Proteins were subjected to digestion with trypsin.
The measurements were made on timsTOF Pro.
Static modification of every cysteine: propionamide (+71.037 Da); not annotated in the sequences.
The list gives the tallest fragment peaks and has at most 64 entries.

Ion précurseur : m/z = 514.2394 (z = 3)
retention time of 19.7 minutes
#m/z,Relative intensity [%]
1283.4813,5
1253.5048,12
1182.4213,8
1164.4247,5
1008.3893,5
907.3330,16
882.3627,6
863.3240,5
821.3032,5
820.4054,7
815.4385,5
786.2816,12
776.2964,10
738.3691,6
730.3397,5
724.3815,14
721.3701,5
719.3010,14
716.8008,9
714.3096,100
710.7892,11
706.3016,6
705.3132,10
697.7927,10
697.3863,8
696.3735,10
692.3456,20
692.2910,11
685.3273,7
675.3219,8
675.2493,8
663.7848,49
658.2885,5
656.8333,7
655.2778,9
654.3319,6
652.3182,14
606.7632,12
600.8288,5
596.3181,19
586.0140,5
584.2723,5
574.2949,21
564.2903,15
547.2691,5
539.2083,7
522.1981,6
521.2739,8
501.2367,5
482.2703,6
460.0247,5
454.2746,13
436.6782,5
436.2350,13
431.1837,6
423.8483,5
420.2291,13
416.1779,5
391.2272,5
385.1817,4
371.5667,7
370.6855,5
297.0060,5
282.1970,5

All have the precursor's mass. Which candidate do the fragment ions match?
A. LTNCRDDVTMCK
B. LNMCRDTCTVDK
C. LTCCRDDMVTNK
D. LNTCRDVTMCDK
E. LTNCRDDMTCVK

Selected: E, LTNCRDDMTCVK. The number of matched b and y ions is 6 for A, 2 for B, 3 for C, 4 for D and 8 for E.

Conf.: confident, 99%
What each peak is: 714.3096: y(11)^2 | 663.7848: y(10)^2 | 652.3182: y(5) | 420.2291: y(3) | 606.7632: y(9)^2 | 705.3132: y(11)-H2O^2 | 697.7927: b(11)^2 | 655.2778: y(10)-NH3^2 | 521.2739: y(4) | 882.3627: y(7) | 436.6782: b(7)-NH3^2